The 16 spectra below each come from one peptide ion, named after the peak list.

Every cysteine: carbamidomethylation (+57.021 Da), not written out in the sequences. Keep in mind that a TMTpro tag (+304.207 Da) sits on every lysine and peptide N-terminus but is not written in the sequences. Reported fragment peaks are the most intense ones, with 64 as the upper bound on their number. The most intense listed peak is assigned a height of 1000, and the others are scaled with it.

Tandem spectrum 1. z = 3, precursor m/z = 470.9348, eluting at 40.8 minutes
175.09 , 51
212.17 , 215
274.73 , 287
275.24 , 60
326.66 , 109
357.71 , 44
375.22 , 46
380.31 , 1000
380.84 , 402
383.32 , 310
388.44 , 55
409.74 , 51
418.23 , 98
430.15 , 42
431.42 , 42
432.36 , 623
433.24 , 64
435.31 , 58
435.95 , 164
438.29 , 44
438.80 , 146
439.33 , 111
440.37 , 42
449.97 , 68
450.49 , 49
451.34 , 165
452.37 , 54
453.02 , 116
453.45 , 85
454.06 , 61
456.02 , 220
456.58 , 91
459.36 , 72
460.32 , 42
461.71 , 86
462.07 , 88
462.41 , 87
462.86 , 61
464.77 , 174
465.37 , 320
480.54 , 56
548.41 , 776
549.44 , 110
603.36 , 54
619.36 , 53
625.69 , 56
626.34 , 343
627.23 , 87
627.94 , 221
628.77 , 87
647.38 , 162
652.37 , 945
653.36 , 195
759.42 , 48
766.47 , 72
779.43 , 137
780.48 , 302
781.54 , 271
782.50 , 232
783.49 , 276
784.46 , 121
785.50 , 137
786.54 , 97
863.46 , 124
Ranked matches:
1) EAM(ox)PNPK	very likely
Mods: oxidation on M3
Theoretical neutral mass: 1409.7834 Da
Error: -0.6 ppm
Intensity explained: 43%
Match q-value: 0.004
Precursor neutral mass: 1409.783 Da
Ion assignments: 451.34 y1; 548.41 y2; 274.73 y2(2+); 759.42 y4; 380.31 y4(2+); 652.37 b3; 375.22 b4(2+); 863.46 b5; 432.36 b5(2+); 465.37 p-H2O(3+); 452.37 y1+i; 549.44 y2+i; 653.36 b3+i

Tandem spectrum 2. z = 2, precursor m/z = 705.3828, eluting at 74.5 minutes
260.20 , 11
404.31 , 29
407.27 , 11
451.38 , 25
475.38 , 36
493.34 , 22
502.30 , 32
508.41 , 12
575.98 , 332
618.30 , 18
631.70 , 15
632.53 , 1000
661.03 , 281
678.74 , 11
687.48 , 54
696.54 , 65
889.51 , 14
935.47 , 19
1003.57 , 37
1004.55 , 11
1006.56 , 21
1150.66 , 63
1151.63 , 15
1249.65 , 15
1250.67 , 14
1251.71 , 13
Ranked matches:
1) VAPQSSEFIGA	very likely
Mods: only the fixed ones
Theoretical neutral mass: 1408.7523 Da
Error: -0.9 ppm
Intensity explained: 27%
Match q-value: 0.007
Precursor neutral mass: 1408.751 Da
Ion assignments: 260.20 y3; 407.27 y4; 1006.56 y10; 404.31 b1; 475.38 b2; 1003.57 b7; 1150.66 b8; 661.03 b10(2+); 696.54 p-H2O(2+); 1004.55 b7+i; 1151.63 b8+i

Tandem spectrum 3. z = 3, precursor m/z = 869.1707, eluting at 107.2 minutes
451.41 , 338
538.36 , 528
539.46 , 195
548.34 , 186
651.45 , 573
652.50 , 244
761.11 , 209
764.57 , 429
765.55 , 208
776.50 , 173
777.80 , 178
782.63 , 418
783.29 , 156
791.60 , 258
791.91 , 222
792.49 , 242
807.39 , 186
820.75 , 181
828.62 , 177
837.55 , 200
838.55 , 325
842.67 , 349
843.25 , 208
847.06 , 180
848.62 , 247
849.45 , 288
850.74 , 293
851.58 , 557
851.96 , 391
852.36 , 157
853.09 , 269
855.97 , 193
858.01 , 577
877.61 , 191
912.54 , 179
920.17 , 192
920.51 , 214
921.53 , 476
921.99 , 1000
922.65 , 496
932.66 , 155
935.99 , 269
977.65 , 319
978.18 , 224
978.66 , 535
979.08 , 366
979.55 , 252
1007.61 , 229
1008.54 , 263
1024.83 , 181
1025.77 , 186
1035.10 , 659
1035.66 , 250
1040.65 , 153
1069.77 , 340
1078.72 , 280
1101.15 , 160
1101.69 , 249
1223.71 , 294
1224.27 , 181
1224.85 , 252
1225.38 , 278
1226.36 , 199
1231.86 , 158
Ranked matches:
1) DCVAVAGPLGVTHFLILSK	near certain
Mods: only the fixed ones
Theoretical neutral mass: 2604.4959 Da
Error: -2.1 ppm
Intensity explained: 33%
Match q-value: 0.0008
Precursor neutral mass: 2604.490 Da
Ion assignments: 451.41 y1; 538.36 y2; 651.45 y3; 764.57 y4; 877.61 y5; 1024.83 y6; 849.45 b5; 920.51 b6; 977.65 b7; 791.60 b13(2+); 921.99 b15(2+); 978.18 b16(2+); 782.63 b13-H2O(2+); 855.97 b14-H2O(2+); 912.54 b15-H2O(2+); 1025.77 b17-H2O(2+); 539.46 y2+i; 652.50 y3+i; 765.55 y4+i

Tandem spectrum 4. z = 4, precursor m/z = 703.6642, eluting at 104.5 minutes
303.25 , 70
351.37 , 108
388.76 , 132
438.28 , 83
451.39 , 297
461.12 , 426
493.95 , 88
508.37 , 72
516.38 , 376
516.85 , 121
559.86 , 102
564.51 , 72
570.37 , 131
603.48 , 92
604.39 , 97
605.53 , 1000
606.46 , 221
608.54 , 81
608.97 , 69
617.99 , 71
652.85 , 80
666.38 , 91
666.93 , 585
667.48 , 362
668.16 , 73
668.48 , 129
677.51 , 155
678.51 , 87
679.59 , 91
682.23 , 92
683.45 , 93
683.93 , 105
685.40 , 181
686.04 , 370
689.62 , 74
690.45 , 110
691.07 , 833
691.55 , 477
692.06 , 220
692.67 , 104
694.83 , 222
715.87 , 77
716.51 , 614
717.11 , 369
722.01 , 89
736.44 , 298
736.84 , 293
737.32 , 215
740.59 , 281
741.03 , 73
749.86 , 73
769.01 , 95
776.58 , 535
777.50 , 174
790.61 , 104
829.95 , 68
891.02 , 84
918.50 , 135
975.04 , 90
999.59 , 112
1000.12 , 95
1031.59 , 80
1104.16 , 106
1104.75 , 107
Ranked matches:
1) AQDEGLLSDVVPFKVPGK	very likely
Mods: only the fixed ones
Theoretical neutral mass: 2810.6364 Da
Error: -3.1 ppm
Intensity explained: 39%
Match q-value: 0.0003
Precursor neutral mass: 2810.628 Da
Ion assignments: 451.39 y1; 508.37 y2; 605.53 y3; 303.25 y3(2+); 691.07 y7(2+); 740.59 y8(2+); 891.02 y11(2+); 918.50 b6; 1031.59 b7; 516.38 b7(2+); 666.93 b10(2+); 716.51 b11(2+); 1104.16 b15(2+); 608.54 b9-H2O(2+); 606.46 y3+i

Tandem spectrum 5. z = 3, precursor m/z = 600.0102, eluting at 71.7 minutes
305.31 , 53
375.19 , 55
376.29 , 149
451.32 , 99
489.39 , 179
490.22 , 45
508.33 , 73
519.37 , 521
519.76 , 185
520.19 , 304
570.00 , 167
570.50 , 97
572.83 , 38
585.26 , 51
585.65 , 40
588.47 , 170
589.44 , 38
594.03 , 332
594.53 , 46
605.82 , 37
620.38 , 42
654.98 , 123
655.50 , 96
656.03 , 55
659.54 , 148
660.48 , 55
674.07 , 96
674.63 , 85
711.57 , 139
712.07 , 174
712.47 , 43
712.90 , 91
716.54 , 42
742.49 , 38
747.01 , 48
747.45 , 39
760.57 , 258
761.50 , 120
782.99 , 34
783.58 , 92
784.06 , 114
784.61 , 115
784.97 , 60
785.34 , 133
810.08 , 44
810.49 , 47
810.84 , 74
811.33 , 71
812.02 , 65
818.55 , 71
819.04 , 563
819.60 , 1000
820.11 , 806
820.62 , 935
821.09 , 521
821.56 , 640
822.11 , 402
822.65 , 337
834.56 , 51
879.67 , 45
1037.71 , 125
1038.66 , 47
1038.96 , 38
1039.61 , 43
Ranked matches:
1) LLQTGTEDQGK	very likely
Mods: only the fixed ones
Theoretical neutral mass: 1797.0129 Da
Error: -2.3 ppm
Intensity explained: 15%
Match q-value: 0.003
Precursor neutral mass: 1797.009 Da
Ion assignments: 451.32 y1; 508.33 y2; 376.29 y4(2+); 519.76 y7(2+); 570.50 y8(2+); 659.54 b3; 760.57 b4; 674.63 b10(2+); 742.49 b4-H2O; 594.03 p-H2O(3+); 660.48 b3+i; 761.50 b4+i

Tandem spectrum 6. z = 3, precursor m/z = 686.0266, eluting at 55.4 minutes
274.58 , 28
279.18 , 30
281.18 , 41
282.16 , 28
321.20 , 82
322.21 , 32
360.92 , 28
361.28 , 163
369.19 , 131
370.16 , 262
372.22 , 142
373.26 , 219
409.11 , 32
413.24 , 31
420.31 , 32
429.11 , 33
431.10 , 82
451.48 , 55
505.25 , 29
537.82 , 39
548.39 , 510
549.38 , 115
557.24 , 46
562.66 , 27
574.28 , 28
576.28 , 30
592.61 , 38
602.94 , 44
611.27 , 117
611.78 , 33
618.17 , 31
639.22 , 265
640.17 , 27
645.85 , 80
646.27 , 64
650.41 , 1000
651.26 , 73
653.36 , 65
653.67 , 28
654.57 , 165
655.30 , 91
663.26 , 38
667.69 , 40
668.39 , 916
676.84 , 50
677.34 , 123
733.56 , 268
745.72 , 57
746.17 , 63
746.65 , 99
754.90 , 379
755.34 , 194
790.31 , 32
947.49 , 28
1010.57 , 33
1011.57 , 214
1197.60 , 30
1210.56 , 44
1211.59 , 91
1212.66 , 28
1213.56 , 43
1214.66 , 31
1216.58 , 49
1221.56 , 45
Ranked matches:
1) EQLDTSNESAEPK	very likely
Mods: only the fixed ones
Theoretical neutral mass: 2055.0617 Da
Error: -1.8 ppm
Intensity explained: 22%
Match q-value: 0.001
Precursor neutral mass: 2055.058 Da
Ion assignments: 451.48 y1; 548.39 y2; 677.34 y3; 790.31 b4; 1221.56 b8; 611.27 b8(2+); 654.57 b9(2+); 754.90 b11(2+); 645.85 b9-H2O(2+); 549.38 y2+i

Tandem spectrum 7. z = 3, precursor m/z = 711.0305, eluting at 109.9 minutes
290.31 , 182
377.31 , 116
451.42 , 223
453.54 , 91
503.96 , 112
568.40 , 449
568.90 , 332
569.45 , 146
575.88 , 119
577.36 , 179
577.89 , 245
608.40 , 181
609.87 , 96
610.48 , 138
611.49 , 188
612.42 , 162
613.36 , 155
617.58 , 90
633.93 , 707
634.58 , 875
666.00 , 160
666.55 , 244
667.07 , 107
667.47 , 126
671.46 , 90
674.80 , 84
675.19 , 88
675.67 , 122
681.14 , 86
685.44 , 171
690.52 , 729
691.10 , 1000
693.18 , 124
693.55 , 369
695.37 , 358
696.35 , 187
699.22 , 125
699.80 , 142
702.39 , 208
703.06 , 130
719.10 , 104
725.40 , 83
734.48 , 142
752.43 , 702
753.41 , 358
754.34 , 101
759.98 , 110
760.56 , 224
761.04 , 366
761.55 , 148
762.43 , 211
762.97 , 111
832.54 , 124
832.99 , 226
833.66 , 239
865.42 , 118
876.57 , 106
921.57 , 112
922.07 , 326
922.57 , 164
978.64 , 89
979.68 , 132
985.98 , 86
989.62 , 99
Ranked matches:
1) FNPIETFLLGSCASDR	very likely
Mods: only the fixed ones
Theoretical neutral mass: 2130.0740 Da
Error: -2.0 ppm
Intensity explained: 29%
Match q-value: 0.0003
Precursor neutral mass: 2130.070 Da
Ion assignments: 290.31 y2; 377.31 y3; 608.40 y5; 695.37 y6; 752.43 y7; 865.42 y8; 978.64 y9; 633.93 b8(2+); 690.52 b9(2+); 719.10 b10(2+); 921.57 b14(2+); 989.62 b6-NH3; 696.35 y6+i; 753.41 y7+i

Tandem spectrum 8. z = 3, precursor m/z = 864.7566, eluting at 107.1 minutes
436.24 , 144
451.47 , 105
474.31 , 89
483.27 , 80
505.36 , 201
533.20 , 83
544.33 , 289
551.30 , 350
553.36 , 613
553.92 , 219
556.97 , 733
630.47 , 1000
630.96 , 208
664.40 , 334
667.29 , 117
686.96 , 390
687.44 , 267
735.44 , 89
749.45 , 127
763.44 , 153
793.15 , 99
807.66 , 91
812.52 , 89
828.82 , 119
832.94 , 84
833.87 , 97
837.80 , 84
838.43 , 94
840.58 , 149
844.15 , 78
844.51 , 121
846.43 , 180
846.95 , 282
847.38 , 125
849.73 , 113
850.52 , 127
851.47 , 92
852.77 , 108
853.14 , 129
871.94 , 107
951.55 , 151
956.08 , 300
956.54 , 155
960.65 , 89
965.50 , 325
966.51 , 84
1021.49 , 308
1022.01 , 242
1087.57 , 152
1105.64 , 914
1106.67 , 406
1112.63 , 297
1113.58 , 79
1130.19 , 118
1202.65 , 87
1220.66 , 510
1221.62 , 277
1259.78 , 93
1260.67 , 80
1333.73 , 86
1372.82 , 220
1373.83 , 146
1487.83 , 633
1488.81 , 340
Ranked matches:
1) EAPFSEFFLDPGTSVLDTCR	near certain
Mods: only the fixed ones
Theoretical neutral mass: 2591.2538 Da
Error: -2.3 ppm
Intensity explained: 70%
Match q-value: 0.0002
Precursor neutral mass: 2591.248 Da
Ion assignments: 436.24 y3; 551.30 y4; 664.40 y5; 763.44 y6; 850.52 y7; 951.55 y8; 1105.64 y10; 553.36 y10(2+); 1220.66 y11; 1333.73 y12; 667.29 y12(2+); 505.36 b2; 749.45 b4; 483.27 b6(2+); 1112.63 b7; 556.97 b7(2+); 1259.78 b8; 630.47 b8(2+); 1372.82 b9; 686.96 b9(2+); 1487.83 b10; 793.15 b11(2+); 871.94 b13(2+); 1021.49 b16(2+); 1087.57 y10-H2O; 1202.65 y11-H2O; 735.44 b10-H2O(2+); 812.52 b12-H2O(2+); 956.08 b15-H2O(2+); 1106.67 y10+i; 1113.58 b7+i; 1221.62 y11+i; 1260.67 b8+i; 1373.83 b9+i; 1488.81 b10+i

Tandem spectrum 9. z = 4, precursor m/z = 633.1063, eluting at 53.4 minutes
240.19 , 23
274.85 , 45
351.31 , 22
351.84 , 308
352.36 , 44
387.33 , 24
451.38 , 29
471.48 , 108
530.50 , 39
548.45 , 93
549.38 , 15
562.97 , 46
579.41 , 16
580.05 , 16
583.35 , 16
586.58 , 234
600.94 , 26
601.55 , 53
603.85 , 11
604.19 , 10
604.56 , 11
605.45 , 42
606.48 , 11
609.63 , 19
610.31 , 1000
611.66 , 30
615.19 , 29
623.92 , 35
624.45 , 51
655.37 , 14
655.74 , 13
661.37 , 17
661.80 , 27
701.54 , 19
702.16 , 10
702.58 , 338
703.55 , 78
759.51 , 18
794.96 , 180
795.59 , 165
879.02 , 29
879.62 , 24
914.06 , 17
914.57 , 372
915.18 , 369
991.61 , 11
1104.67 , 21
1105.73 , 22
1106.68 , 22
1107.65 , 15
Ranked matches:
1) GSTHPQPGVSPPAAPAAPGPK	very likely
Mods: only the fixed ones
Theoretical neutral mass: 2528.3997 Da
Error: -1.4 ppm
Intensity explained: 41%
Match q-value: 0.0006
Precursor neutral mass: 2528.396 Da
Ion assignments: 451.38 y1; 548.45 y2; 274.85 y2(2+); 605.45 y3; 702.58 y4; 351.84 y4(2+); 387.33 y5(2+); 471.48 y7(2+); 794.96 b14(2+); 879.02 b16(2+); 914.57 b17(2+); 530.50 y2-H2O; 549.38 y2+i; 606.48 y3+i; 703.55 y4+i

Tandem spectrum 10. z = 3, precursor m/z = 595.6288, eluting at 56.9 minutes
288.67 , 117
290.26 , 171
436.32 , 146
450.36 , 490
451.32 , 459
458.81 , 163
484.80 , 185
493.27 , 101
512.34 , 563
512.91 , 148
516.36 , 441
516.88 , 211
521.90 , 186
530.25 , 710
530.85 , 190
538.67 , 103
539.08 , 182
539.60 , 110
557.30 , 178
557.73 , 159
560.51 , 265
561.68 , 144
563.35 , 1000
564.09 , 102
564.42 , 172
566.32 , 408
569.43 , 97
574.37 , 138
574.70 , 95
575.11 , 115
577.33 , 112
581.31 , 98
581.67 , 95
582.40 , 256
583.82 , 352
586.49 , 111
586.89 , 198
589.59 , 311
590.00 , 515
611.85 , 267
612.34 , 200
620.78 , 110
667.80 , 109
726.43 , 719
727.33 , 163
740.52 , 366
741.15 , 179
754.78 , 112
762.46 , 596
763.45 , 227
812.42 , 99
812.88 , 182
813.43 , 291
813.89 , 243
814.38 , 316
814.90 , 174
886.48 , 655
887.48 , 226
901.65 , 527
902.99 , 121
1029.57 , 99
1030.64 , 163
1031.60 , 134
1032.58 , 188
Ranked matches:
1) GVVSDHCYPFSGR	very likely
Mods: only the fixed ones
Theoretical neutral mass: 1783.8636 Da
Error: +0.5 ppm
Intensity explained: 40%
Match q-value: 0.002
Precursor neutral mass: 1783.865 Da
Ion assignments: 563.35 y5; 726.43 y6; 886.48 y7; 512.34 y8(2+); 560.51 b3; 762.46 b5; 450.36 b6(2+); 530.25 b7(2+); 611.85 b8(2+); 590.00 p-H2O(3+); 727.33 y6+i; 763.45 b5+i; 887.48 y7+i

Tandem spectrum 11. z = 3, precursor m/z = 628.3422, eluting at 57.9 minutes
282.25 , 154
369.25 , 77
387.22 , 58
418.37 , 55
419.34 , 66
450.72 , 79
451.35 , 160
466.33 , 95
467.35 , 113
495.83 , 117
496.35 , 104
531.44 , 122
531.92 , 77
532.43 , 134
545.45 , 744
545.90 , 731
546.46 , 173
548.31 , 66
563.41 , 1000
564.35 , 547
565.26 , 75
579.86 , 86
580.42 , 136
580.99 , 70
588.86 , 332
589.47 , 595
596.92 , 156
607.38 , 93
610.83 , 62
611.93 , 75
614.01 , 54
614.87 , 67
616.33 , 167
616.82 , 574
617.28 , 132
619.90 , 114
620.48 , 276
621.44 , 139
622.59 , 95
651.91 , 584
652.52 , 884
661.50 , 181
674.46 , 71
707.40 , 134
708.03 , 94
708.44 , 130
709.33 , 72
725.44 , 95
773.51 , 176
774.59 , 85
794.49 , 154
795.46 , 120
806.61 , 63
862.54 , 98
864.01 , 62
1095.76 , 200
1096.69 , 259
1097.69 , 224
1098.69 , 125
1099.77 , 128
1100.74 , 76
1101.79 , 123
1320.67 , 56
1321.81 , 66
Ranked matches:
1) LQGAVCGVSSGPPPPR	near certain
Mods: only the fixed ones
Theoretical neutral mass: 1882.0056 Da
Error: -0.4 ppm
Intensity explained: 35%
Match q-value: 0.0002
Precursor neutral mass: 1882.005 Da
Ion assignments: 369.25 y3; 466.33 y4; 563.41 y5; 282.25 y5(2+); 620.48 y6; 707.40 y7; 794.49 y8; 418.37 b1; 674.46 b4; 773.51 b5; 495.83 b7(2+); 545.45 b8(2+); 588.86 b9(2+); 806.61 b14(2+); 579.86 b9-H2O(2+); 651.91 b11-H2O(2+); 621.44 y6+i; 774.59 b5+i

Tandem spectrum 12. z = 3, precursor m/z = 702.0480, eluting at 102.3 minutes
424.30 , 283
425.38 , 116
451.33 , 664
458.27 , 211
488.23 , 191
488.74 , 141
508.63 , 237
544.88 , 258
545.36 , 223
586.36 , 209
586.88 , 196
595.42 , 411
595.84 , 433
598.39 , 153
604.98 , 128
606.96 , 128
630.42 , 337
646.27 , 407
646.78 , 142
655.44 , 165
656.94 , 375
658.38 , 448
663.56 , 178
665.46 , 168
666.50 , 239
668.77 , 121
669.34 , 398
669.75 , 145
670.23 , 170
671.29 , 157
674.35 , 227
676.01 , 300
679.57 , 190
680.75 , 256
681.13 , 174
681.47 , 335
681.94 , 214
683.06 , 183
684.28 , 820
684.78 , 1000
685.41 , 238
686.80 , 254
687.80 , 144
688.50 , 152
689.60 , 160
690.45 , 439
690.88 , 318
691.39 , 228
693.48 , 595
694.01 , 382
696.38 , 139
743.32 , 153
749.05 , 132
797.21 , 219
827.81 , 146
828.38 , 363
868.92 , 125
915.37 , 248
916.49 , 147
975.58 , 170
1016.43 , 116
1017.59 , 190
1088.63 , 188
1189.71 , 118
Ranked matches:
1) DIISELLTSDDM(ox)K	very likely
Mods: oxidation on M12
Theoretical neutral mass: 2103.1266 Da
Error: -2.1 ppm
Intensity explained: 22%
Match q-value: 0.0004
Precursor neutral mass: 2103.122 Da
Ion assignments: 451.33 y1; 598.39 y2; 828.38 y4; 915.37 y5; 1016.43 y6; 508.63 y6(2+); 646.27 b3; 975.58 b6; 488.23 b6(2+); 1088.63 b7; 544.88 b7(2+); 1189.71 b8; 595.84 b8(2+); 916.49 y5+i

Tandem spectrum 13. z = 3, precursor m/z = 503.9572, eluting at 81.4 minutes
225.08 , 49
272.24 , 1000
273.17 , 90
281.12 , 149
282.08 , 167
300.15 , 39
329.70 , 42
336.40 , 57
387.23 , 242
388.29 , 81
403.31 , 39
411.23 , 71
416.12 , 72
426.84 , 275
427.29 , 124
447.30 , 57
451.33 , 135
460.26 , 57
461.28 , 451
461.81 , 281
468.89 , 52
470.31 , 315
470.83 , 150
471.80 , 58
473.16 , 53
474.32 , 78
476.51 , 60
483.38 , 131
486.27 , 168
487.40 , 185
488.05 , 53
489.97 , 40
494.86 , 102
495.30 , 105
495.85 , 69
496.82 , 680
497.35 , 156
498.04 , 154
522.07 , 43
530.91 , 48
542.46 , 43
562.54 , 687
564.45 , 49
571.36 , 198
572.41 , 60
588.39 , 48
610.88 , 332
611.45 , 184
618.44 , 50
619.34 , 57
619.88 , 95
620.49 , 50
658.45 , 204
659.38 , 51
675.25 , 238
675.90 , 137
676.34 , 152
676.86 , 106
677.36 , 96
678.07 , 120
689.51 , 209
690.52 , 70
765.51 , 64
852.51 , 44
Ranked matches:
1) LLSAYSAIDPR	near certain
Mods: only the fixed ones
Theoretical neutral mass: 1508.8523 Da
Error: -1.7 ppm
Intensity explained: 54%
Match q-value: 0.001
Precursor neutral mass: 1508.850 Da
Ion assignments: 272.24 y2; 387.23 y3; 571.36 y5; 658.45 y6; 329.70 y6(2+); 411.23 y7(2+); 618.44 b3; 689.51 b4; 852.51 b5; 426.84 b5(2+); 470.31 b6(2+); 562.54 b8(2+); 619.88 b9(2+); 461.28 b6-H2O(2+); 496.82 b7-H2O(2+); 610.88 b9-H2O(2+); 388.29 y3+i; 572.41 y5+i; 690.52 b4+i

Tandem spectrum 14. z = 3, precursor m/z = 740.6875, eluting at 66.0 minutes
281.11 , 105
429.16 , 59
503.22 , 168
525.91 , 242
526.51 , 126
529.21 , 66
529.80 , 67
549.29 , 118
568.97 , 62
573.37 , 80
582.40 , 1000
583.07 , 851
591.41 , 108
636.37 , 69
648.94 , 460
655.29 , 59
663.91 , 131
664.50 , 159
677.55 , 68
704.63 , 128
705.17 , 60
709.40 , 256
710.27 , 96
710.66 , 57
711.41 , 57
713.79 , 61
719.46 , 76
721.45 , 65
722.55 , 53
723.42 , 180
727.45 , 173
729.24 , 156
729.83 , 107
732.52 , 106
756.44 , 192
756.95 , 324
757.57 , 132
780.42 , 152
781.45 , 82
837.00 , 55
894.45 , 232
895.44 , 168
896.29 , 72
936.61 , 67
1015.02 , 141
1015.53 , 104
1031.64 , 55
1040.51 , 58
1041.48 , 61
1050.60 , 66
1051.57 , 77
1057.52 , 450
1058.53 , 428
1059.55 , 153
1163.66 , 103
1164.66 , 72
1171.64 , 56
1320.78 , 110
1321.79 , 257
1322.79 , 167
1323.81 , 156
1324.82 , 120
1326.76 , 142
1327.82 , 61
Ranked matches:
1) M(ox)ALDGQNIYNACCTLR	very likely
Mods: oxidation on M1
Theoretical neutral mass: 2219.0458 Da
Error: -2.3 ppm
Intensity explained: 41%
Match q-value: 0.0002
Precursor neutral mass: 2219.041 Da
Ion assignments: 549.29 y4; 709.40 y5; 780.42 y6; 894.45 y7; 1057.52 y8; 529.21 y8(2+); 636.37 b3; 936.61 b6; 1050.60 b7; 525.91 b7(2+); 1163.66 b8; 582.40 b8(2+); 1326.76 b9; 663.91 b9(2+); 756.44 b11(2+); 1040.51 y8-NH3; 573.37 b8-H2O(2+); 723.42 a4; 710.27 y5+i; 781.45 y6+i; 895.44 y7+i; 1164.66 b8+i; 1327.82 b9+i

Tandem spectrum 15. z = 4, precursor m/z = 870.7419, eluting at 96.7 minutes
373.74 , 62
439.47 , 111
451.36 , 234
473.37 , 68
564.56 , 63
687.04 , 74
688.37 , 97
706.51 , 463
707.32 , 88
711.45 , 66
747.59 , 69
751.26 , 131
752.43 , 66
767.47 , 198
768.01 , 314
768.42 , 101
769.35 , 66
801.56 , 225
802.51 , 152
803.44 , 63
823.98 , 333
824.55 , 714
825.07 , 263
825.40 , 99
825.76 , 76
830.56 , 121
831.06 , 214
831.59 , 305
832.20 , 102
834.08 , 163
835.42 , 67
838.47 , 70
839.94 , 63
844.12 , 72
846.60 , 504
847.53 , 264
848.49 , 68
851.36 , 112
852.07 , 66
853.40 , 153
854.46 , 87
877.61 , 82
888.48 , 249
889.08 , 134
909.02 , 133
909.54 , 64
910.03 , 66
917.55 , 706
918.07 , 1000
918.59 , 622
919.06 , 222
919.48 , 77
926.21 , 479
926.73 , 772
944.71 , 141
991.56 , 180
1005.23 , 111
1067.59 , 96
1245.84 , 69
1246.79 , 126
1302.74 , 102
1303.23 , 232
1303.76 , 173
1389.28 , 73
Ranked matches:
1) LAEEVPPPPEGLIPAPPVPETTPTPPTK	very likely
Mods: only the fixed ones
Theoretical neutral mass: 3478.9460 Da
Error: -2.2 ppm
Intensity explained: 20%
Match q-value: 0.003
Precursor neutral mass: 3478.938 Da
Ion assignments: 451.36 y1; 373.74 y4(2+); 944.71 y6; 687.04 y10(2+); 917.55 y15(2+); 747.59 b4; 846.60 b5; 767.47 b12(2+); 823.98 b13(2+); 1005.23 b17(2+); 830.56 y5-NH3

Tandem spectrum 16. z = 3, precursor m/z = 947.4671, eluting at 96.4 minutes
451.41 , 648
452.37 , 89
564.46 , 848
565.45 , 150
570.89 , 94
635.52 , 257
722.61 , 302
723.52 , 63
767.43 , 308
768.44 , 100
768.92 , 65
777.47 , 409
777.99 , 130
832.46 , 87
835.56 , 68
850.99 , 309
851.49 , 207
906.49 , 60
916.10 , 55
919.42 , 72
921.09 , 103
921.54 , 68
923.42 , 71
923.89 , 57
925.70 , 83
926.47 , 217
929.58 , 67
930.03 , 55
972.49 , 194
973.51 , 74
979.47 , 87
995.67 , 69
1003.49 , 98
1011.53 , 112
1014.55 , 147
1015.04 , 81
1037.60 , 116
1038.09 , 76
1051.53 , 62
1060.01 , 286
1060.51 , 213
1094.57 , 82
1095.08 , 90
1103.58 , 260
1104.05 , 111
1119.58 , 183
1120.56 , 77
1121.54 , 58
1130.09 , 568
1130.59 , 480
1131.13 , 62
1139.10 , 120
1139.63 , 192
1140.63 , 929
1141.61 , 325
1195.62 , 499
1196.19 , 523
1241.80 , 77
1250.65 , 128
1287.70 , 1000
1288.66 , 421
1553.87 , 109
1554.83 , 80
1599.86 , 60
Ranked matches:
1) TCSNPFEFPSQDMCLSALK	near certain
Mods: only the fixed ones
Theoretical neutral mass: 2839.3840 Da
Error: -1.6 ppm
Intensity explained: 69%
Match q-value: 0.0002
Precursor neutral mass: 2839.379 Da
Ion assignments: 451.41 y1; 564.46 y2; 635.52 y3; 722.61 y4; 835.56 y5; 995.67 y6; 1241.80 y8; 1553.87 y11; 777.47 y11(2+); 850.99 y12(2+); 1037.60 y15(2+); 767.43 b4; 1011.53 b6; 1140.63 b7; 570.89 b7(2+); 1287.70 b8; 1599.86 b11; 923.42 b13(2+); 1003.49 b14(2+); 1060.01 b15(2+); 1103.58 b16(2+); 1139.10 b17(2+); 1195.62 b18(2+); 906.49 y13-H2O(2+); 1130.09 b17-H2O(2+); 1094.57 y16(2+) or b16-H2O(2+); 452.37 y1+i; 565.45 y2+i; 723.52 y4+i; 768.44 b4+i; 1141.61 b7+i; 1288.66 b8+i; 1554.83 y11+i

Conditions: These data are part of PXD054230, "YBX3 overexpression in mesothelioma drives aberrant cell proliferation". The analysed material came from Homo sapiens. Proteins were subjected to digestion with trypsin. Mass spectrometer Orbitrap Fusion Lumos, fragmentation CID. Fragment tolerance: 0.5 m/z.